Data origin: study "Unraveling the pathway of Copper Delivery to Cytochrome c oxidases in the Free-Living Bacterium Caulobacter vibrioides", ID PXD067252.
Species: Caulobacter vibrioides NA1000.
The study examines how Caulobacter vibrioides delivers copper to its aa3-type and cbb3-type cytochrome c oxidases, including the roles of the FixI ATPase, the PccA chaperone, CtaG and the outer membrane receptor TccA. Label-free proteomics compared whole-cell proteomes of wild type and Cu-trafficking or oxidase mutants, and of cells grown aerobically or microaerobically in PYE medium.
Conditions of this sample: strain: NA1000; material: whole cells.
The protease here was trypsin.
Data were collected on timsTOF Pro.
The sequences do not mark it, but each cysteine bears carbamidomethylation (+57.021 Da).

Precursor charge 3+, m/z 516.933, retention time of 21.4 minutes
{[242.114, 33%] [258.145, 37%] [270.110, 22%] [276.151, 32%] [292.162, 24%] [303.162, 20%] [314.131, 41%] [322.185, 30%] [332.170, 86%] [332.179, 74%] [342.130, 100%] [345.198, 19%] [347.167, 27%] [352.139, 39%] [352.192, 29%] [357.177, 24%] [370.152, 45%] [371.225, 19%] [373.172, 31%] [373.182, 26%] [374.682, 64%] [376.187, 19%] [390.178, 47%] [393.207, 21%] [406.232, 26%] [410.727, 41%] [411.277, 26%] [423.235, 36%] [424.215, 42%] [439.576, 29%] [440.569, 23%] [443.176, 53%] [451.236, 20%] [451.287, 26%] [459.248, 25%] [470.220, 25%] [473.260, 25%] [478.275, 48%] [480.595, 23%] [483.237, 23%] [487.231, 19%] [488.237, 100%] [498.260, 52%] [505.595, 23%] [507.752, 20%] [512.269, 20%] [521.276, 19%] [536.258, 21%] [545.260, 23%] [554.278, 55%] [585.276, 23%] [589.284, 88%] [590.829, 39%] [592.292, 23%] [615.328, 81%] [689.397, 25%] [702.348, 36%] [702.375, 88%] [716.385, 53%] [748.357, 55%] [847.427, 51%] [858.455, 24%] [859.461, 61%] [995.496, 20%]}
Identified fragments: y2 = 276.15, y4 = 488.24, y5 = 589.28, y6 = 702.38, y8 = 858.46, y9 = 995.50, y9(2+) = 498.26, b3 = 370.15, b4 = 483.24, b5 = 554.28, b7 = 748.36, b7(2+) = 374.68, b8 = 847.43, b8(2+) = 424.22, y2-H2O = 258.15, y3-H2O = 373.17, y4-H2O = 470.22, b3-H2O = 352.14, b5-H2O = 536.26, int. HIA = 322.19, int. PDE = 342.13, int. THIA = 423.24, int. TPDE = 443.18, int. HIAH = 459.25
Leading candidate: MTHIAHGVITPDEK, 0.99
Molecular formula: C67H109N19O21S | Calculated mass: 1547.7766 Da | Backbone bonds with an ion: 9 of 13 | Residues the ladder does not order: M1-H3, P11-D12, E13-K14